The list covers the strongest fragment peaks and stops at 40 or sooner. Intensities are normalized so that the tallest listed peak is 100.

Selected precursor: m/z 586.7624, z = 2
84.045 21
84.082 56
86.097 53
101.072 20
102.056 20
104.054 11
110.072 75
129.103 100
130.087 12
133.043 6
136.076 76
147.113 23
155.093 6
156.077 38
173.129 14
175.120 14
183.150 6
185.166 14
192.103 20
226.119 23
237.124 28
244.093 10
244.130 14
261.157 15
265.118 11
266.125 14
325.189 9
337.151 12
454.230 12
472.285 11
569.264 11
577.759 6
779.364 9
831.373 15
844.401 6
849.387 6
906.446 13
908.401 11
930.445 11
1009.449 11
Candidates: {"YTEM(ox)EELNK": "firm"}
PTMs: oxidation on M4 | Molecular formula: C49H77N11O20S | Error: +3.0 ppm | Share of listed intensity explained: 57% | Order taken from the database: M4-L7
Peak annotations:
mz,ion
84.045,immonium E-H2O
84.082,immonium K-NH3
86.097,immonium L/I
102.056,immonium E
104.054,immonium M
129.103,y1-H2O
130.087,y1-NH3
136.076,immonium Y
147.113,y1
237.124,a2
244.130,y2-NH3
261.157,y2
265.118,b2
577.759,precursor-H2O²⁺
779.364,y6
844.401,y7-CH4SO
908.401,y7
1009.449,y8

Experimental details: This sample is of Nematostella vectensis origin. Sample details: material: whole polyps (3 females pooled); strain: North Carolina population; treatment: control (20 °C, normal conditions). The enzyme used for digestion was trypsin. The measurements used Q Exactive as the mass spectrometer and HCD for fragmentation.